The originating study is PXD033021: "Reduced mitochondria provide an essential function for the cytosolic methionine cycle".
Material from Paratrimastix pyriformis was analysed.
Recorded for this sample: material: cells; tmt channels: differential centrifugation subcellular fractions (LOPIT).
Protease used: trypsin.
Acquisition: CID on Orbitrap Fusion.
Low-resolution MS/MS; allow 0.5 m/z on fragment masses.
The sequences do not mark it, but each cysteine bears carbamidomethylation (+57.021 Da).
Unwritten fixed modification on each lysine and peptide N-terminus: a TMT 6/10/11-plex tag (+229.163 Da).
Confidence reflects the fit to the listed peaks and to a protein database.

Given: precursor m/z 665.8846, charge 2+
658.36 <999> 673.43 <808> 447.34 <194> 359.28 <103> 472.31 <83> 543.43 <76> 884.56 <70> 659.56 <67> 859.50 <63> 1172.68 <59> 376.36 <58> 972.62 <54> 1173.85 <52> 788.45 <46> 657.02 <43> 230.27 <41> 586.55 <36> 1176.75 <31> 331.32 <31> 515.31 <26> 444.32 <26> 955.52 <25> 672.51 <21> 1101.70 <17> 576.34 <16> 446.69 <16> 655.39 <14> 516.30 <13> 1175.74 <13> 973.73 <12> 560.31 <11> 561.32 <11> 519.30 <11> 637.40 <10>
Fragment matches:
a1+ 331.32
b1+ 359.28
y1+ 376.36
a2+ 444.32
y2+ 447.34
b2+ 472.31
a3+ 515.31
b3+ 543.43
y3+ 576.34
y4-H2O+ 655.39
prec-H2O++ 657.02
b4+ 658.36
y4+ 673.43
y5+ 788.45
y6+ 859.50
b6+ 884.56
y7+ 972.62
y7+ iso1 973.73
Likeliest peptide: EIADPEAK
Confidence: secure
Also possible: none
Modifications: only the fixed ones
Formula: C53[13C]8H101N11[15N]2O19
Calculated mass: 1329.7546 Da
Cleavages seen: 7 of 7
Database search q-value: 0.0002
From protein: Calnexin 1 (PAPYR_8154, A0ABQ8UFE8)
Location: 246-253
Observed mass: 1329.755 Da
Order not shown by the fragments: none